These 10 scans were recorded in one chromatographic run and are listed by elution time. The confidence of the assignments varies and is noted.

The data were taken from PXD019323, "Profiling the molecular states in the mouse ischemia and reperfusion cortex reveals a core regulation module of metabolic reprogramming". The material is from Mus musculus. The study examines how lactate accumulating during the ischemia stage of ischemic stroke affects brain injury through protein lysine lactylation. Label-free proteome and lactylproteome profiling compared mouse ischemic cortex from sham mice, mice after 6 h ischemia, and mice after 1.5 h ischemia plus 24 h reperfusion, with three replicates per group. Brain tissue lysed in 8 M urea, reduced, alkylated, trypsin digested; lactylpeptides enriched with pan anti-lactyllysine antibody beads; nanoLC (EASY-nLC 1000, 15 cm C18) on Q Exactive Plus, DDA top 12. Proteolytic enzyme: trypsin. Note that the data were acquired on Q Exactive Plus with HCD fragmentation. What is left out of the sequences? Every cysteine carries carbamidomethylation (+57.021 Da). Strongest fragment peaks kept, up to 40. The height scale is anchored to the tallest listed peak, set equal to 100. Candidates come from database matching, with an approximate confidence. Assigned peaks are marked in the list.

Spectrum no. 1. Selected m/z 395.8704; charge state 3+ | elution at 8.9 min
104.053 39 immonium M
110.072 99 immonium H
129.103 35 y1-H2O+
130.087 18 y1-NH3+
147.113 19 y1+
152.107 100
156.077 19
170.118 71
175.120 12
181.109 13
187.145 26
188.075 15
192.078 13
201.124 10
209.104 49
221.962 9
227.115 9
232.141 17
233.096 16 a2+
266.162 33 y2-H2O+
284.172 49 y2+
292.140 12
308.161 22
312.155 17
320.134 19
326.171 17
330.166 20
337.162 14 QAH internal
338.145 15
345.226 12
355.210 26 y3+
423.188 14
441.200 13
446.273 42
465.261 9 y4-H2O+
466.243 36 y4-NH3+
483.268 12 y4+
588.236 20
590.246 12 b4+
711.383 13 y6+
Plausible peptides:
  MEK[hydroxyisobutyryl]DIQAHK [80%]

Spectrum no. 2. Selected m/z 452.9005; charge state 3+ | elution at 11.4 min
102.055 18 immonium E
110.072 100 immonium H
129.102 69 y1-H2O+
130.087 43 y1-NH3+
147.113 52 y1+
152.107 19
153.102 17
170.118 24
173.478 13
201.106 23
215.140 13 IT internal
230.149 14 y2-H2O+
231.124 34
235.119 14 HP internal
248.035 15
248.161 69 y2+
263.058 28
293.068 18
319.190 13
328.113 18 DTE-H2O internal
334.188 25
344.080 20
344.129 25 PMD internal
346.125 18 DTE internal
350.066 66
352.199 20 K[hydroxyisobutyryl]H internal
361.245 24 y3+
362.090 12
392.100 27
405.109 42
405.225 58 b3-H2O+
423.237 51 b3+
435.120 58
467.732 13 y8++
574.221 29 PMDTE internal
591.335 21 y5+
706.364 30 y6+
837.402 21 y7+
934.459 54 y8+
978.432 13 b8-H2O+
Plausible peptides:
  AK[hydroxyisobutyryl]HPMDTEITK [65%]

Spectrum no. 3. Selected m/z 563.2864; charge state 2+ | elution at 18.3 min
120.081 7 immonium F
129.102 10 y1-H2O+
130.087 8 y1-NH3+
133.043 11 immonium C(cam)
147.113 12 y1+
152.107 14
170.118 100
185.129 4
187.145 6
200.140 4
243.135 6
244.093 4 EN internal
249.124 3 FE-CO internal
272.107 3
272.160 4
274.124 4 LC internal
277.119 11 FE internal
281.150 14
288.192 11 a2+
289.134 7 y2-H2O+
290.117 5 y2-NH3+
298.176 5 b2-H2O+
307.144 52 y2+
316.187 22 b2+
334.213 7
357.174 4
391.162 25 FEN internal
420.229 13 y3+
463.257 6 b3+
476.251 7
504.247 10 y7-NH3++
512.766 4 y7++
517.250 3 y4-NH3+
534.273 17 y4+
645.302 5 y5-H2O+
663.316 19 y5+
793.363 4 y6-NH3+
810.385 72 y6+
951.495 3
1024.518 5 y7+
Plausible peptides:
  TK[hydroxyisobutyryl]FENLCK [90%]

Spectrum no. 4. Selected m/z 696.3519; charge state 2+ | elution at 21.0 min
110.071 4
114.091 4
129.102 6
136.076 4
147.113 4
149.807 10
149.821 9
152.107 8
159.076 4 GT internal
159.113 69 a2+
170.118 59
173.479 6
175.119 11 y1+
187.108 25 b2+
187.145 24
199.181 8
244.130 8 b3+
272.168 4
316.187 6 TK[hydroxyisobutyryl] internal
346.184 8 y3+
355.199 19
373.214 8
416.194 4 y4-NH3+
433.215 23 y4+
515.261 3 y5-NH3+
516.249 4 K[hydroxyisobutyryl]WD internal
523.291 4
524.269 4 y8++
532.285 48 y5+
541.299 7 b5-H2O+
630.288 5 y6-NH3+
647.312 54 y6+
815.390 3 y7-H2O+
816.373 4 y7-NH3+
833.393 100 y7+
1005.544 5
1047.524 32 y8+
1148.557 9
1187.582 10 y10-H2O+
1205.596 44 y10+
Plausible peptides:
  SVGTK[hydroxyisobutyryl]WDVSGNR [90%]

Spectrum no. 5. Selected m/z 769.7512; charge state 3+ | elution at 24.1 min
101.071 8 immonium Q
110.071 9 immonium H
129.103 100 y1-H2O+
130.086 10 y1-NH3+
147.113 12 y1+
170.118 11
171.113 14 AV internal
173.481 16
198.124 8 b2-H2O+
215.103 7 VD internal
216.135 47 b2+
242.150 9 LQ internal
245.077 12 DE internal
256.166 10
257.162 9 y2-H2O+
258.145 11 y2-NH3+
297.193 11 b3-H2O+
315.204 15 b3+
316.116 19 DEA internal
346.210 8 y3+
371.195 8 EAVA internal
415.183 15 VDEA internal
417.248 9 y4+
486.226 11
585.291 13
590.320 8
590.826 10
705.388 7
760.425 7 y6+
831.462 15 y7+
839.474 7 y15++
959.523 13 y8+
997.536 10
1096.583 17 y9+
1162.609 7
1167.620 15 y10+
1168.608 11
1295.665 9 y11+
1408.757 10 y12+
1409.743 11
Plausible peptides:
  SKVDEAVAVLQAHQAK[hydroxyisobutyryl]EAAQK [90%]

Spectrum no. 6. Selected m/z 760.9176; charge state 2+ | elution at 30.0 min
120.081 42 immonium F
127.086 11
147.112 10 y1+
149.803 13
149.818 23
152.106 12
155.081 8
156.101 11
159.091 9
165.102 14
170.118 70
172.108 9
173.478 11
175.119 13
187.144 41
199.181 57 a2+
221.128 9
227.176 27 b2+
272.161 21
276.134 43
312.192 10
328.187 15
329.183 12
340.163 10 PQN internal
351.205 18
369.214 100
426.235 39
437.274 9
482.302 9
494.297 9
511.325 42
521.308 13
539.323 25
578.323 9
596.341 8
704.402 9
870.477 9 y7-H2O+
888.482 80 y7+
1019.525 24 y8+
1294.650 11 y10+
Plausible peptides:
  LIFQMPQNK[Lactyl]TTK [35%]
  LIFQMPQNKTTK[Lactyl] [5%]
Localization is not certain.

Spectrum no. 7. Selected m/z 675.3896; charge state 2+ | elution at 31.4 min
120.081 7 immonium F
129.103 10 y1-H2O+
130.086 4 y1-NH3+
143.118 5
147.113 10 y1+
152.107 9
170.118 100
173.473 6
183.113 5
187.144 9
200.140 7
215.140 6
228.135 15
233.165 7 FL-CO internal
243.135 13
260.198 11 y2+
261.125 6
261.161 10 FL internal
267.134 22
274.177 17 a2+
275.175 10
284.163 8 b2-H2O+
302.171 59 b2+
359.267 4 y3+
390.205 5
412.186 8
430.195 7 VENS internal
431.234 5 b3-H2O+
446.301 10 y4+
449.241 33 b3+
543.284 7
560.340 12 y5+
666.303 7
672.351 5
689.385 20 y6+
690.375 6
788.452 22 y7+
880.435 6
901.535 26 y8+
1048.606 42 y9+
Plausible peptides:
  SK[hydroxyisobutyryl]FLVENSVLK [90%]

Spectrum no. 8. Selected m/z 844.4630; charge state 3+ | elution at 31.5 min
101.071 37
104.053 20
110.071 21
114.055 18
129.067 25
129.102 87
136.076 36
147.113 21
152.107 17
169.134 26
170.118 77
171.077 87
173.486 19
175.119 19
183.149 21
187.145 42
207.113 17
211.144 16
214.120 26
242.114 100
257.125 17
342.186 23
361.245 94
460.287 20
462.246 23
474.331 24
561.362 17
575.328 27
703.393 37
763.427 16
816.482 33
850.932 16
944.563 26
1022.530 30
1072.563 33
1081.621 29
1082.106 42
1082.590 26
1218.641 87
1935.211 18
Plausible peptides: unknown

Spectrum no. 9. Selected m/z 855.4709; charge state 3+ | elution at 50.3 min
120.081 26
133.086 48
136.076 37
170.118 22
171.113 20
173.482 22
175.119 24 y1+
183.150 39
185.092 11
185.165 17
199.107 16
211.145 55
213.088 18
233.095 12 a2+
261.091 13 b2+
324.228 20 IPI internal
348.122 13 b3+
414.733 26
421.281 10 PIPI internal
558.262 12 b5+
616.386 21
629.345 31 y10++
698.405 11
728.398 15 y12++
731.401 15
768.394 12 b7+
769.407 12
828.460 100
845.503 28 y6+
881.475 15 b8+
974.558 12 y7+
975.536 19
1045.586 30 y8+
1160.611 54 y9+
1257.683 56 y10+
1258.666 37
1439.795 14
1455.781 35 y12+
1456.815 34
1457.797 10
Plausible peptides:
  MESPIPILP[Oxidation]LPTPDAETEK[hydroxyisobutyryl]LIR picked at isotope +2 [40%]

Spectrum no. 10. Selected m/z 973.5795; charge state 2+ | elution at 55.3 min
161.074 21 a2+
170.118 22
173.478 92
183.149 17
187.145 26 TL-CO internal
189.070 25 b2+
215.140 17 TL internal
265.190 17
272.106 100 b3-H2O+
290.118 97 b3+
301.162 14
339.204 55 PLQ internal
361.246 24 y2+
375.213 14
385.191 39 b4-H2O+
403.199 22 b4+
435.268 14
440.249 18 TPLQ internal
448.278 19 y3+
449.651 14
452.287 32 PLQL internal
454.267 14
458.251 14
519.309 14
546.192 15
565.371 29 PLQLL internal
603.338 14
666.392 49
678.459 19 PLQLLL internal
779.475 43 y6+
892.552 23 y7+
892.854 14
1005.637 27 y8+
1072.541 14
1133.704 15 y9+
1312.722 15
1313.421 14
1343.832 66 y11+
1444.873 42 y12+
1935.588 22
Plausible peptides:
  GMTLVTPLQLLLFASK[hydroxyisobutyryl]K [85%]
  GMTLVTPLQLLLFASKK[hydroxyisobutyryl] [5%]
Localization is not certain.